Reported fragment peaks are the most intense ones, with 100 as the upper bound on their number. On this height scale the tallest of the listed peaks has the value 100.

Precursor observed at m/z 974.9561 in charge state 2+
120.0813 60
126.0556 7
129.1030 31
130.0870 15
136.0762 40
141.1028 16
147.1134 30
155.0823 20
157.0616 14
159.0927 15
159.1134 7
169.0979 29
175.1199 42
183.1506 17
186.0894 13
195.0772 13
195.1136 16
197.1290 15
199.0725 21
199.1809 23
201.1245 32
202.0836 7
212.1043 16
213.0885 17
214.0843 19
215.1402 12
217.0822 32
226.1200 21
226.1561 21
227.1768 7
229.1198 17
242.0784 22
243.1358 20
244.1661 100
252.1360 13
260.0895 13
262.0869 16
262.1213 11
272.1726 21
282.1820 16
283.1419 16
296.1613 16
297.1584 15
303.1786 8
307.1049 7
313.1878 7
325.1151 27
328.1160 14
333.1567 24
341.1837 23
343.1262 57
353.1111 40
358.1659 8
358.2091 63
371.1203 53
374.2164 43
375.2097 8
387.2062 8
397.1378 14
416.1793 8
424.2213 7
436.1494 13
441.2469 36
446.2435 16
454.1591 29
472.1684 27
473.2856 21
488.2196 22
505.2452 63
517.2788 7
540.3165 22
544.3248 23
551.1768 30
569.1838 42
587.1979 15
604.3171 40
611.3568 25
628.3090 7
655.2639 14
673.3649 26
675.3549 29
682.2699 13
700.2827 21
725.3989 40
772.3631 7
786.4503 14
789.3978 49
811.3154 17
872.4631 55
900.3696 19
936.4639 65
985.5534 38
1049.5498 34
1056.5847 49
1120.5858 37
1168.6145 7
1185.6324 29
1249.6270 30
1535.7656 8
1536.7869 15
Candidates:
* GDSE(-h2o)TDLEALFNAVM(ox)NPK, low
* GDSET(-h2o)DLEALFNAVM(ox)NPK, very low
* GD(-h2o)SETDLEALFNAVM(ox)NPK, very low
* GDS(-h2o)ETDLEALFNAVM(ox)NPK, very low
Positional isomers that this scan does not fully resolve.
Protein: Transcriptional coactivator YAP1 (YAP1, P46937)
Position in protein: 59-76
Species: Homo sapiens
Observed mass: 1947.898 Da
Peaks accounted for (first sequence): 244.1661 = y2 | 936.4639 = y8 | 505.2452 = y4 | 358.2091 = y3 | 120.0813 = imm(F) | 343.1262 = a4 | 872.4631 = y8-64 | 371.1203 = b4 | 1056.5847 = y10-64 | 789.3978 = y7 | 569.1838 = b6-18 | 353.1111 = b4-18 | 725.3989 = y7-64 | 604.3171 = y5 | 985.5534 = y9-64 | 1120.5858 = y10 | 441.2469 = y4-64 | 1049.5498 = y9 | 201.1245 = int(DL-28) | 217.0822 = int(TD) | 129.1030 = y1-18 | 1249.6270 = y11 | 147.1134 = y1 | 675.3549 = y6 | 454.1591 = b5-18 | 1185.6324 = y11-64 | 472.1684 = b5 | 611.3568 = y6-64 | 333.1567 = int(FNA) | 341.1837 = y3-17 | 540.3165 = y5-64 | 242.0784 = b3-18 | 488.2196 = y4-17 | 199.0725 = int(SE(-h2o)) | 226.1561 = y2-18 | 700.2827 = b7 | 243.1358 = int(LE) | 900.3696 = b9 | 811.3154 = b8-18 | 229.1198 = int(DL) | 213.0885 = int(E(-h2o)T) | 212.1043 = int(NP) | 262.0869 = int(M(ox)N) | 446.2435 = int(ALFN) | 130.0870 = y1-17 | 587.1979 = b6 | 328.1160 = int(E(-h2o)TD) | 682.2699 = b7-18 | 186.0894 = int(NA) | 195.0772 = int(E(-h2o)T-18) | 260.0895 = b3 | 215.1402 = int(LE-28) | 262.1213 = int(FN) | 772.3631 = y7-17

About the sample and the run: The material is from Homo sapiens. Sample details: strain: HEK293T; material: cells; genotype: Flag-YAP with HA-TAK1 overexpression; extract: anti-Flag immunoprecipitate (YAP). Peptides were produced with trypsin as the protease. The spectra come from LTQ Orbitrap Elite, and fragmentation was by HCD.